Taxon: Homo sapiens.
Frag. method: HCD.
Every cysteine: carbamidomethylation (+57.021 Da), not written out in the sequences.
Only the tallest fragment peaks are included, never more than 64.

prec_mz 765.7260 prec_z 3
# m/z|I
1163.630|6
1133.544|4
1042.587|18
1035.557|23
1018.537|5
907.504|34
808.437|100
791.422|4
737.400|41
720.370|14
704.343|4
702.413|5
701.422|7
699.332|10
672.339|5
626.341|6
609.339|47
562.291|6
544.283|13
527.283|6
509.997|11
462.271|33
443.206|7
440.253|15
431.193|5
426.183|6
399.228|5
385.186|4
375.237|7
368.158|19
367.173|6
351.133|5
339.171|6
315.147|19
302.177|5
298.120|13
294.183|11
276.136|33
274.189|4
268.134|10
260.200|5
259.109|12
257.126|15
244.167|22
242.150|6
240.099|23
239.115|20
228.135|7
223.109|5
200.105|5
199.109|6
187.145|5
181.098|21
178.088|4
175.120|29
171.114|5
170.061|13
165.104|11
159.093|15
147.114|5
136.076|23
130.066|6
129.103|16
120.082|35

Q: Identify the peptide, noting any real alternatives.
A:
1) YSPTLQWQQQQVAQFSTVR - 99%

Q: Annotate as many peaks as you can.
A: y7 = 808.437 | y5 = 609.339 | y6 = 737.400 | immonium F = 120.082 | y8 = 907.504 | y4 = 462.271 | internal QF = 276.136 | y1 = 175.120 | y9 = 1035.557 | immonium Y = 136.076 | internal PT-H2O = 181.098 | internal QW = 315.147 | immonium W = 159.093 | internal PTLQ = 440.253 | internal QQ = 257.126 | y6-NH3 = 720.370 | b5-H2O = 544.283 | y3 = 375.237 | internal QV = 228.135 | internal QWQ = 443.206 | internal PT = 199.109 | b5 = 562.291 | internal LQ = 242.150 | y10 = 1163.630 | a2 = 223.109 | b4-H2O = 431.193 | internal VA = 171.114 | internal SPTL = 399.228 | y9-NH3 = 1018.537 | b6-H2O = 672.339 | internal AQ = 200.105 | y2 = 274.189 | internal QQQ = 385.186

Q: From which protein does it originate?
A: Gem-associated protein 2 (GEMIN2, O14893), residues 96 to 114.

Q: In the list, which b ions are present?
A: b5.

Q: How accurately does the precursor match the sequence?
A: The mass error is +5.1 ppm, as the calculated m/z is 765.7221.